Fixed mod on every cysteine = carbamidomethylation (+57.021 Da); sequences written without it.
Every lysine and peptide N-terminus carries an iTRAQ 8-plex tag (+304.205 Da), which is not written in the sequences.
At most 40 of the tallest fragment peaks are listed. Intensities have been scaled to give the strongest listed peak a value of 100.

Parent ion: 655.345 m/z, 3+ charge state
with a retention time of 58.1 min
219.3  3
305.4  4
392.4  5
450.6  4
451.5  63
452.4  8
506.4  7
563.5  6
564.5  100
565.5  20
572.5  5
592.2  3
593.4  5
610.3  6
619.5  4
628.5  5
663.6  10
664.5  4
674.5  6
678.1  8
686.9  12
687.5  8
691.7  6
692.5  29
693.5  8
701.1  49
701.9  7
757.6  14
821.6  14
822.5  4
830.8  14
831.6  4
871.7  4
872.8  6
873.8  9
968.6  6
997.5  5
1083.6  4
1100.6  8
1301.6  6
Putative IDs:
- SNSVEM(ox)DW(diox)VLK [fairly confident]
PTMs: oxidation on M6 and dioxidation on W8 | Formula: C71[13C]14H138N20[15N]2O28S | Calculated mass: 1963.0182 Da | Share of listed intensity explained: 78% | Cleavages seen: 10 of 10 | Protein match: Heterogeneous nuclear ribonucleoprotein H2 (Hnrnph2, Q6AY09) | Protein positions: 88-98 | Precursor neutral mass: 1963.013 Da
Peak labels: y1 at 451.5; y2 at 564.5; y3 at 663.6; y6^2 at 572.5; y8^2 at 686.9; b1 at 392.4; b2 at 506.4; b3 at 593.4; b4 at 692.5; b5 at 821.6; b6 at 968.6; b7 at 1083.6; b8 at 1301.6; b9^2 at 701.1; b10^2 at 757.6; y6-H2O^2 at 563.5; b4-H2O at 674.5; y1 M+1 at 452.4; y2 M+1 at 565.5; y3 M+1 at 664.5; b4 M+1 at 693.5; b5 M+1 at 822.5

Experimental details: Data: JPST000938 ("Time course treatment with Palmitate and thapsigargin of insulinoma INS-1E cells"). Source species: Rattus rattus. Experimental condition: material: INS-1E insulinoma cells; strain: INS-1E. Enzyme used for proteolysis: trypsin. Instrument and fragmentation method: LTQ Orbitrap Velos, CID. Low-resolution MS/MS; allow 0.5 m/z on fragment masses.